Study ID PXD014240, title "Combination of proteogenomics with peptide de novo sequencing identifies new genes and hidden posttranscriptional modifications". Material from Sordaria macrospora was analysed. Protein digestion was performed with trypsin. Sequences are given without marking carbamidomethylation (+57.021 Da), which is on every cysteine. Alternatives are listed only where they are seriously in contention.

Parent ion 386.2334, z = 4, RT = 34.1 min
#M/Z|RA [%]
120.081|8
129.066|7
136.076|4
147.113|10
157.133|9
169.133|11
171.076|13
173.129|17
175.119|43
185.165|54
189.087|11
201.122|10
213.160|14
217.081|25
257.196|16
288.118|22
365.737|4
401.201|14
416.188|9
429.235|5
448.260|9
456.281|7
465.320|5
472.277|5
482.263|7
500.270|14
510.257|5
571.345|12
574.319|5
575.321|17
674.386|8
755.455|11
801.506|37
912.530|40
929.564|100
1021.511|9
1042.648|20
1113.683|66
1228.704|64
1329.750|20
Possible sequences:
- LVTDAIQAIRGTKR: 0.99
Formula: C66H120N22O20 | Monoisotopic mass: 1540.9049 Da | Precursor mass error: -0.3 ppm | Intensity explained: 78% | Neutral mass: 1540.904 Da | Order taken from the database: L1-V2, I9-K13
Identified fragments: 175.12 [y1] | 365.74 [y6^2] | 801.51 [y7] | 929.56 [y8] | 1042.65 [y9] | 1113.68 [y10] | 1228.70 [y11] | 1329.75 [y12] | 213.16 [b2] | 429.24 [b4] | 500.27 [b5] | 912.53 [y8-NH3] | 456.28 [y8-H2O^2] | 482.26 [b5-H2O] | 185.17 [a2] | 472.28 [a5] | 173.13 [int VT-CO] | 189.09 [int TD-CO] | 201.12 [int VT] | 217.08 [int TD] | 288.12 [int TDA] | 401.20 [int TDAI]